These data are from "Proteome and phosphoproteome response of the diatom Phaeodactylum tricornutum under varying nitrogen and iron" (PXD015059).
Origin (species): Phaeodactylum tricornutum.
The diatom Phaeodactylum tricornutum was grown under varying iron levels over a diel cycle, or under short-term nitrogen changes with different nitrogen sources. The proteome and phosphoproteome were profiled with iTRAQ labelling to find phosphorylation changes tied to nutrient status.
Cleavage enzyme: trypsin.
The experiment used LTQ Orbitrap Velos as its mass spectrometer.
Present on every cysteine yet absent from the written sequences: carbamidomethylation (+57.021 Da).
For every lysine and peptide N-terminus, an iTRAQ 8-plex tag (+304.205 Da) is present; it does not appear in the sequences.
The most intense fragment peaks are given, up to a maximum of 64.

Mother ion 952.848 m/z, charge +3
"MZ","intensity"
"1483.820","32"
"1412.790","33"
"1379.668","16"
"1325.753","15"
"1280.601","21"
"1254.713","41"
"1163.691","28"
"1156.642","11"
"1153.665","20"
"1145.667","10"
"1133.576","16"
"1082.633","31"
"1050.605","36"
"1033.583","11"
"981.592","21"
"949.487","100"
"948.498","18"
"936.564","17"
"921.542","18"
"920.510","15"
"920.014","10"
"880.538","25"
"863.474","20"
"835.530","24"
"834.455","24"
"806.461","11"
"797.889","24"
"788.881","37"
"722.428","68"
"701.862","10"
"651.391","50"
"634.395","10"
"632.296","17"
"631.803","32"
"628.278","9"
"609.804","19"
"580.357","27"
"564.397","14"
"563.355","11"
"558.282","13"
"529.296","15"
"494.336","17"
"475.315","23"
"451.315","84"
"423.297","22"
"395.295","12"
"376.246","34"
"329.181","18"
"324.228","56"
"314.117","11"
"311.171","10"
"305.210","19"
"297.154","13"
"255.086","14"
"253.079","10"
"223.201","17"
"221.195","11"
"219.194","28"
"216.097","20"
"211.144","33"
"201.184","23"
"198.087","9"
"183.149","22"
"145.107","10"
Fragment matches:
  451.315 y1
  580.357 y2
  651.391 y3
  722.428 y4
  835.530 y5
  936.564 y6
  1050.605 y7
  1163.691 y8
  376.246 b1
  475.315 b2
  834.455 b6
  949.487 b7
  1133.576 b9
  1280.601 b10
  1379.668 b11
  1033.583 y7-NH3
  1145.667 y8-H2O
  806.461 a6
  311.171 internal LNT-H2O
  329.181 internal LNT
  305.210 tag ion
Peptide: AVGSSQN[Deamidated]PSM[Oxidation]VNTVLNTIAAEK (good)
Modifications: deamidation on N7 and oxidation on M10
Elemental formula: C107[13C]14H206N32[15N]2O42S
Bonds covered: 15 of 21
Protein's organism: Phaeodactylum tricornutum